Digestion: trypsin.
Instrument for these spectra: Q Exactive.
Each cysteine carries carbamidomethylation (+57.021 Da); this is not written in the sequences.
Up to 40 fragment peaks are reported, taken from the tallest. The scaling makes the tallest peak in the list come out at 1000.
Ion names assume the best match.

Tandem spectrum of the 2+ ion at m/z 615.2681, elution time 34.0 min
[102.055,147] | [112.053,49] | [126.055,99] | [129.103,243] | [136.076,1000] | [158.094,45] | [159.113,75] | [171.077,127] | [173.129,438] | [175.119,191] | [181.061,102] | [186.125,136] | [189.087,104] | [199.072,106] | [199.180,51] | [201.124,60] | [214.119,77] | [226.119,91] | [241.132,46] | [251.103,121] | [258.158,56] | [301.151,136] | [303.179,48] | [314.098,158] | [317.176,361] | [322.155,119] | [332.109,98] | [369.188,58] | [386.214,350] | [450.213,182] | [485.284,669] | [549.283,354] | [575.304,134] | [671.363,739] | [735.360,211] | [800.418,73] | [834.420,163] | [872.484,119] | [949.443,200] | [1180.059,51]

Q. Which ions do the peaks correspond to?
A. [(102.055, "a1"), (136.076, "imm Y"), (158.094, "y1-NH3"), (175.119, "y1"), (189.087, "a2"), (199.072, "b2-H2O"), (258.158, "y2-CH4SO"), (314.098, "b3-H2O"), (322.155, "y2"), (332.109, "b3"), (386.214, "y3-CH4SO"), (450.213, "y3"), (485.284, "y4-CH4SO"), (549.283, "y4"), (671.363, "y5-CH4SO"), (735.360, "y5")]

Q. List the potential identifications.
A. {"ESDYWVQM[+15.9949]R": "99%"}

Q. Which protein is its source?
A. Lipoprotein (TPE_2711, S6A292, Treponema pedis), residues 147 to 155.

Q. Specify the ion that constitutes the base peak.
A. The signal at m/z 136.076 corresponds to imm Y, namely the immonium ion of tyrosine.

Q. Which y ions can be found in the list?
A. y1, y2, y3, y4 and y5.